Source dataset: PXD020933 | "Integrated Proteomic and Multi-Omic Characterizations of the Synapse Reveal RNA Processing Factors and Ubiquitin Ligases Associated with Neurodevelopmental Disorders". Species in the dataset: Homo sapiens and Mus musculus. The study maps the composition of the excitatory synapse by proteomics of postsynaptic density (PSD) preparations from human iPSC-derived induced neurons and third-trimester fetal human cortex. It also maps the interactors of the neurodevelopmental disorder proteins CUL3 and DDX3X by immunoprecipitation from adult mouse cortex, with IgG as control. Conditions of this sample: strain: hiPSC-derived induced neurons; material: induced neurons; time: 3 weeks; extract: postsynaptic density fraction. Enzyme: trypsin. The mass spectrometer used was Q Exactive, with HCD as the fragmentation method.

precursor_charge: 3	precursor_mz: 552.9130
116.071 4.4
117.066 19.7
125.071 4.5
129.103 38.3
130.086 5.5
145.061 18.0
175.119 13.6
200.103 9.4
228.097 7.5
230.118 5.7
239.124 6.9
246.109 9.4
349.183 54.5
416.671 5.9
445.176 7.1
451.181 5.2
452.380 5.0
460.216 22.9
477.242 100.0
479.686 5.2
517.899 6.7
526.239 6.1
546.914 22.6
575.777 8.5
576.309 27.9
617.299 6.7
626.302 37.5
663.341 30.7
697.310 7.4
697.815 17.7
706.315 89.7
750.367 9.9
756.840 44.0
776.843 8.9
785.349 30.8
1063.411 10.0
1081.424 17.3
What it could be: {"SGTC(cam)TRDESSVQSSR": "secure"}
Mods: carbamidomethylation on C4 | Elemental formula: C61H105N23O29S | Calculated mass: 1655.7169 Da | Intensity explained: 84% | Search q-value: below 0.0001 | Observed mass: 1655.717 Da | Stretches of unproven order: R6-E8
Ions assigned:
116.071 4.4 none
117.066 19.7 a2
125.071 4.5 none
129.103 38.3 none
130.086 5.5 none
145.061 18.0 b2
175.119 13.6 y1
200.103 9.4 none
228.097 7.5 b3-H2O
230.118 5.7 y4-H2O 2+
239.124 6.9 y4 2+
246.109 9.4 b3
349.183 54.5 y3
416.671 5.9 none
445.176 7.1 b8-H2O 2+
451.181 5.2 none
452.380 5.0 none
460.216 22.9 y4-NH3
477.242 100.0 y4
479.686 5.2 none
517.899 6.7 none
526.239 6.1 none
546.914 22.6 parent-H2O 3+
575.777 8.5 y10 2+
576.309 27.9 y5
617.299 6.7 y11-H2O 2+
626.302 37.5 y11 2+
663.341 30.7 y6
697.310 7.4 y12-H2O 2+
697.815 17.7 none
706.315 89.7 y12 2+
750.367 9.9 y7
756.840 44.0 y13 2+
776.843 8.9 y14-NH3 2+
785.349 30.8 y14 2+
1063.411 10.0 b10-H2O
1081.424 17.3 b10